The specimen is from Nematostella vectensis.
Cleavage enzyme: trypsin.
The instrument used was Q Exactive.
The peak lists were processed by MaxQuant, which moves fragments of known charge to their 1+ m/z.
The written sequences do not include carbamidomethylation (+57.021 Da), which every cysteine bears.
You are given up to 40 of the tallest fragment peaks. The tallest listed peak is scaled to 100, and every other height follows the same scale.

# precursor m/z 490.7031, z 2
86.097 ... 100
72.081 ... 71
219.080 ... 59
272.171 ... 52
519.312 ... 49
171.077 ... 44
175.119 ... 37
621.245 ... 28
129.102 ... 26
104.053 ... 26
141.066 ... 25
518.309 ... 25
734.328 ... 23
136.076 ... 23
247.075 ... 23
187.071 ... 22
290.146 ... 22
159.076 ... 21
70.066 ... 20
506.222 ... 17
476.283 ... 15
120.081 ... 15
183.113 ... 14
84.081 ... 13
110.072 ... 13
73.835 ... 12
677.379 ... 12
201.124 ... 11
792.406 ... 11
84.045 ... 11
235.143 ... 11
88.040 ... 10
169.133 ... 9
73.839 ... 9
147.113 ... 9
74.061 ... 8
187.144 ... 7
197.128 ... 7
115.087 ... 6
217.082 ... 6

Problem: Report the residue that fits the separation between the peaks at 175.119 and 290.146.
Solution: Peak-to-peak difference 115.027; matches aspartate (D), residue mass 115.027.

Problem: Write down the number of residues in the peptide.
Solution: It has 8 residues.

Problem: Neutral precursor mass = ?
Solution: From (m/z − 1.00728) × 2 we get 979.392 Da.

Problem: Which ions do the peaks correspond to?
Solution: y1 = 175.119 | y2 = 290.146 | y4 = 506.222 | y5 = 621.245 | y6 = 734.328 | b2 = 247.075 | a1 = 88.040 | a2 = 219.080 | imm. T = 74.061 | imm. L/I = 86.097 | imm. M = 104.053

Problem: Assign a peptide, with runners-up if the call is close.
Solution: {"DMLDTDDR": 0.98}

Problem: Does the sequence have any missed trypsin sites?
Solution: There are none.